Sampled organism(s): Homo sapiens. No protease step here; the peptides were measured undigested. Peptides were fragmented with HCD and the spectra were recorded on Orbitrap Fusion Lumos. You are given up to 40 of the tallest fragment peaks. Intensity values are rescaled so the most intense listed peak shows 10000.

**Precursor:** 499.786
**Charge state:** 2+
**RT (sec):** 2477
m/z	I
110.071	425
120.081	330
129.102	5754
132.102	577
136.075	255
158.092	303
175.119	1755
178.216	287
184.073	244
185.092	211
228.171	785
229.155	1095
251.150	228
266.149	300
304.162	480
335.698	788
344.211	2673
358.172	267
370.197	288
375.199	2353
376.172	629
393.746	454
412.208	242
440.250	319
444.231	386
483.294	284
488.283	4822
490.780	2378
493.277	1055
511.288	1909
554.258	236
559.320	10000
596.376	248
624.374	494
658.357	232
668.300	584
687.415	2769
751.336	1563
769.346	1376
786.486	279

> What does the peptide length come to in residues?
Number of residues: 9.

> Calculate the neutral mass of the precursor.
Applying (m/z − 1.00728) × 2 yields 997.557 Da.

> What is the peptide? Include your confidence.
[Gln->pyro-Glu]-QTVKALAER 99%

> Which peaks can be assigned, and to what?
[(158.09, "y1-NH3"), (175.12, "y1"), (185.09, "a2"), (228.17, "int(VK)"), (304.16, "y2"), (335.70, "y6-NH3 2+"), (344.21, "y6 2+"), (358.17, "y3-NH3"), (375.20, "y3"), (393.75, "y7 2+"), (440.25, "b4"), (483.29, "a5"), (488.28, "y4"), (490.78, "precursor-H2O 2+"), (493.28, "b5-H2O"), (511.29, "b5"), (559.32, "y5"), (596.38, "a6"), (624.37, "b6"), (687.42, "y6"), (786.49, "y7")]

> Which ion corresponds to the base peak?
The identity of the m/z 559.320 peak is y5: the last 5 residues (ALAER), charge 1+.

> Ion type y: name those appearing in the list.
y1, y2, y3, y4, y5, y6 and y7.

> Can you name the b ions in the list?
b4, b5 and b6.